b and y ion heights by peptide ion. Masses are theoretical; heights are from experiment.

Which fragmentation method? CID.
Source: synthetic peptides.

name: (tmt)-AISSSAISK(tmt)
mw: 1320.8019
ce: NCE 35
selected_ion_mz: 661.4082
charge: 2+
m_z: [301.207,367.734,376.276,411.250,414.291,454.766,463.308,501.323,511.308,576.392,588.355,675.387,734.461,746.425,821.493,859.509,908.525,946.541,1021.609]
y: [0.67,0.04,1.00,0.04,0.56,0.07,0.70,0.52,0.07,0.85,0.33,0.33,0.44,0.48,0.48,0.59,0.96,0.33,0.52]
ion: ["b1","y5++","y1","y6++","b2","y7++","y2","b3","y8++","y3","b4","b5","y5","b6","y6","b7","y7","b8","y8"]

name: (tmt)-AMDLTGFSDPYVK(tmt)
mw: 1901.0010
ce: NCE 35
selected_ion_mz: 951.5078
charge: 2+
m_z: [301.207,376.276,432.248,475.344,547.275,638.407,660.359,735.460,761.406,818.428,850.487,965.496,1052.528,1084.588,1141.609,1167.555,1242.657,1355.741,1427.671,1470.768,1526.740,1601.808]
y: [0.02,0.10,0.03,0.07,0.26,0.01,0.06,1.00,0.07,0.05,0.03,0.06,0.03,0.02,0.06,0.76,0.05,0.10,0.02,0.01,0.04,0.01]
ion: ["b1","y1","b2","y2","b3","y3","b4","y4","b5","b6","y5","b7","b8","y7","y8","b9","y9","y10","b11","y11","b12","y12"]

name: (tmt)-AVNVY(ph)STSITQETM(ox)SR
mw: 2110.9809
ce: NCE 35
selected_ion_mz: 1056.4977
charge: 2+
m_z: [301.207,400.276,409.186,510.234,514.319,585.277,613.387,639.277,750.308,767.335,799.842,856.417,868.383,943.449,981.467,1044.496,1068.499,1131.528,1169.547,1244.613,1256.579,1345.660,1473.719,1499.608,1598.677,1602.761,1703.809,1712.720,1811.788,1850.844,1937.876]
y: [0.14,0.62,0.03,0.27,0.80,0.25,0.64,0.19,0.06,0.21,0.02,0.37,1.00,0.22,0.30,0.07,0.22,0.11,0.19,0.24,0.25,0.07,0.15,0.30,0.18,0.22,0.02,0.40,0.14,0.02,0.04]
ion: ["b1","b2","y3","y4","b3","y10++","b4","y5","y12++","y6","y13++","b5","y7","b6","y8","b7","y9","b8","y10","b9","y11","b10","b11","y12","y13","b12","b13","y14","y15","b14","b15"]

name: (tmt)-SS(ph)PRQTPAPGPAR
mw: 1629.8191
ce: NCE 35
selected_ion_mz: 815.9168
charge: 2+
m_z: [284.664,317.202,343.209,484.201,497.283,532.260,568.320,574.320,581.253,616.305,644.816,657.819,665.373,693.342,728.861,737.354,865.413,894.479,966.461,1134.551,1147.633,1314.631,1385.678,1456.715]
y: [0.03,0.03,0.06,0.15,0.43,0.54,0.02,0.49,0.02,0.08,0.02,0.04,1.00,0.07,0.10,0.69,0.09,0.20,0.06,0.22,0.93,0.07,0.03,0.06]
ion: ["y6++","b1","y3","b2","y5","b7++","y6","y11++","b3","b9++","b10++","y12++","y7","b11++","b12++","b4","b5","y9","b6","b8","y11","y12","b11","b12"]

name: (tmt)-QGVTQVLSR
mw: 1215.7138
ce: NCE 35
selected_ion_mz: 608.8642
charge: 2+
m_z: [175.119,262.151,358.229,375.235,415.250,474.303,514.319,602.362,615.366,703.410,743.425,802.478,842.493,859.500,955.577,1042.609]
y: [0.06,0.06,0.51,0.05,0.15,0.10,0.39,0.08,0.06,0.30,0.46,0.09,0.68,1.00,0.40,0.32]
ion: ["y1","y2","b1","y3","b2","y4","b3","y5","b4","y6","b5","y7","b6","y8","b7","b8"]

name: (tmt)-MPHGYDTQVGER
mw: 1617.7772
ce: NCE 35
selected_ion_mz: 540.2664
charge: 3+
m_z: [175.119,230.629,298.165,326.676,361.211,408.207,458.263,460.251,465.721,512.738,516.245,580.274,588.310,595.322,629.808,652.344,658.319,689.358,722.840,804.385,967.448,1024.469]
y: [0.10,0.14,0.81,0.90,0.57,0.38,0.19,0.38,1.00,0.14,0.19,0.48,0.24,0.43,0.24,0.10,0.10,0.62,0.29,0.52,0.19,0.43]
ion: ["y1","y4++","b3++","b4++","b1","b5++","b2","y4","b6++","y9++","b7++","b8++","y5","b3","b9++","b4","b10++","y6","b11++","y7","y8","y9"]

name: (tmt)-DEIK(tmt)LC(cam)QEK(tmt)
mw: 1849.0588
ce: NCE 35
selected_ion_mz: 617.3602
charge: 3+
m_z: [345.197,376.276,472.794,474.240,505.318,529.337,587.324,609.352,632.378,633.377,673.381,688.920,737.902,753.442,793.408,906.492]
y: [0.36,0.36,0.64,0.45,0.23,0.55,0.55,0.41,0.32,0.27,0.18,0.55,0.68,1.00,0.36,0.23]
ion: ["b1","y1","b4++","b2","y2","b5++","b3","b6++","y6++","y3","b7++","y7++","b8++","y8++","y4","y5"]

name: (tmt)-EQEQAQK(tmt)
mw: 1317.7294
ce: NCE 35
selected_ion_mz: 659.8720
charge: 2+
m_z: [352.219,359.213,376.276,487.271,504.334,575.371,616.314,703.430,744.373,815.410,832.473,943.468,960.531]
y: [0.01,0.67,0.63,0.70,0.49,0.63,1.00,0.68,0.58,0.48,0.30,0.86,0.70]
ion: ["y4++","b1","y1","b2","y2","y3","b3","y4","b4","b5","y5","b6","y6"]

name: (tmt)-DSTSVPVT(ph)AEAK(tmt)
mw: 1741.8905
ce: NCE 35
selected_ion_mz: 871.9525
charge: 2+
m_z: [345.197,376.276,432.229,447.313,533.277,576.355,620.309,647.393,719.377,816.430,828.407,915.498,927.475,1024.528,1123.596,1167.550,1210.628,1296.592,1311.676,1367.629,1398.708]
y: [0.12,0.10,0.04,0.23,0.08,0.10,0.22,0.53,1.00,0.03,0.04,0.09,0.49,0.56,0.04,0.01,0.03,0.05,0.01,0.03,0.06]
ion: ["b1","y1","b2","y2","b3","y3","b4","y4","b5","b6","y5","b7","y6","y7","y8","b9","y9","b10","y10","b11","y11"]

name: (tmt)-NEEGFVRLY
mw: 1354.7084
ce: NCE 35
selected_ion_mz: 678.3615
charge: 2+
m_z: [295.165,344.213,442.237,451.266,473.256,531.282,550.335,587.825,602.298,659.320,697.403,754.425,806.388,883.467,905.457,1012.510]
y: [0.03,0.09,0.02,0.05,0.25,1.00,0.03,0.28,0.33,0.13,0.02,0.41,0.36,0.25,0.20,0.10]
ion: ["y2","b1","y7++","y3","b2","b7++","y4","b8++","b3","b4","y5","y6","b5","y7","b6","y8"]

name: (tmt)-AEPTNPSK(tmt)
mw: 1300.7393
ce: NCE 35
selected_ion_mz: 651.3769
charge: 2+
m_z: [301.207,337.705,376.276,430.250,436.756,463.308,527.303,560.361,628.350,674.403,742.393,775.451,872.504,926.478,1001.547]
y: [0.18,0.02,0.11,0.68,0.06,0.04,0.03,0.45,0.77,0.11,0.29,0.04,1.00,0.11,0.10]
ion: ["b1","y4++","y1","b2","y6++","y2","b3","y3","b4","y4","b5","y5","y6","b7","y7"]

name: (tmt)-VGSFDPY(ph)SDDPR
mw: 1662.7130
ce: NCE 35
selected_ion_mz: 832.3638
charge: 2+
m_z: [272.172,386.260,387.199,473.292,620.361,735.387,929.340,1044.367,1277.529,1278.467,1335.489,1392.556,1489.609]
y: [0.48,0.01,0.02,0.02,0.04,0.58,0.26,0.02,0.08,0.04,0.02,1.00,0.01]
ion: ["y2","b2","y3","b3","b4","b5","y7","y8","b9","y10","y11","b10","b11"]

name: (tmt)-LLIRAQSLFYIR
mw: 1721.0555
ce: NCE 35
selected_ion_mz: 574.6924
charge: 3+
m_z: [175.119,288.203,343.254,363.265,398.784,451.266,456.338,462.813,506.329,562.871,577.327,598.335,633.870,636.406,690.411,711.419,717.937,774.479,796.561,798.451,926.509,997.547,1124.735,1271.804]
y: [0.06,0.03,0.14,0.14,0.03,0.06,0.15,0.20,0.14,0.25,0.02,0.18,0.05,0.60,0.17,0.09,1.00,0.54,0.03,0.15,0.05,0.06,0.03,0.03]
ion: ["y1","y2","b1","b4++","b5++","y3","b2","b6++","b7++","b8++","y9++","y4","y10++","b9++","y11++","y5","b10++","b11++","b5","y6","y7","y8","b8","b9"]